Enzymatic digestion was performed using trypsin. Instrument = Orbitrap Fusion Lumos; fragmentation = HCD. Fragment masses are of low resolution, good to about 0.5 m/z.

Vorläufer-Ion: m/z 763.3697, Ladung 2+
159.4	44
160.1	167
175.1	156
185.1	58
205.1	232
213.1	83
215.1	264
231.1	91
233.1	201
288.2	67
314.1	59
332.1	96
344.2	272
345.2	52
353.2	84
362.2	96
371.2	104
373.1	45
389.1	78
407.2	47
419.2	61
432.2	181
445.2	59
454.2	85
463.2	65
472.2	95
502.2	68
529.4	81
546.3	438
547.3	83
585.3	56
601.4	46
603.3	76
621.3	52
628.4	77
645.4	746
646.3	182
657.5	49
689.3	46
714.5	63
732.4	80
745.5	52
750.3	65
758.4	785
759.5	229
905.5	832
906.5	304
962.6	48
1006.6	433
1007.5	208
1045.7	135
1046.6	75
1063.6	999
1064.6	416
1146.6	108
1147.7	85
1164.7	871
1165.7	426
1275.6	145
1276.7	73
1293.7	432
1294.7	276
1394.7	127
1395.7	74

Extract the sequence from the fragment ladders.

Since the precursor at m/z 763.3697 has charge 2+, its neutral mass is 1524.725 Da.

y series, C-terminal end first, starting from the mass of water plus a proton (19.018):
y1 175.1: +156.1 = R
y? 432.2: +257.1 = a mass that would fit A + W, or E + K/Q, or R + T
y? 546.3: +114.1 = N
y? 645.4: +99.1 = V
y? 758.4: +113.0 = L/I
y? 905.5: +147.1 = F
y? 1006.6: +101.1 = T
y? 1063.6: +57.0 = G
y? 1164.7: +101.1 = T
y? 1293.7: +129.0 = E
y? 1394.7: +101.0 = T
Going from the last y ion to the whole peptide (MH+): 131.0 = M

b ladder as read from the N-terminus, with a proton (1.007) as the base:
b2 233.1: +232.1 = a mass that would fit C + E, or M + T
b3 362.2: +129.1 = E
b4 463.2: +101.0 = T
b6 621.3: +158.1 = a mass that would fit A + S, or G + T

Partial sequence: MTETGTFLVN[257.1]R. L is written for L/I.

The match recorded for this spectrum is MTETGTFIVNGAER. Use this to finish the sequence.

257.1 Da is GAE, whose residues add up to 257.101.
Calculated mass 1524.724 Da; observed 1524.725 Da.

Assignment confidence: very high
Ions assigned: 175.1: y1 | 432.2: y4 | 546.3: y5 | 645.4: y6 | 758.4: y7 | 905.5: y8 | 1006.6: y9 | 1063.6: y10 | 1164.7: y11 | 1293.7: y12 | 1394.7: y13 | 233.1: b2 | 362.2: b3 | 463.2: b4 | 621.3: b6 | 529.4: y5-NH3 | 628.4: y6-NH3 | 1045.7: y10-H2O | 1146.6: y11-H2O | 1275.6: y12-H2O | 215.1: b2-H2O | 344.2: b3-H2O | 445.2: b4-H2O | 502.2: b5-H2O | 603.3: b6-H2O | 750.3: b7-H2O | 962.6: b9-H2O | 205.1: a2 | 547.3: y5 13C | 646.3: y6 13C | 759.5: y7 13C | 906.5: y8 13C | 1007.5: y9 13C | 1064.6: y10 13C | 1165.7: y11 13C | 1294.7: y12 13C | 1395.7: y13 13C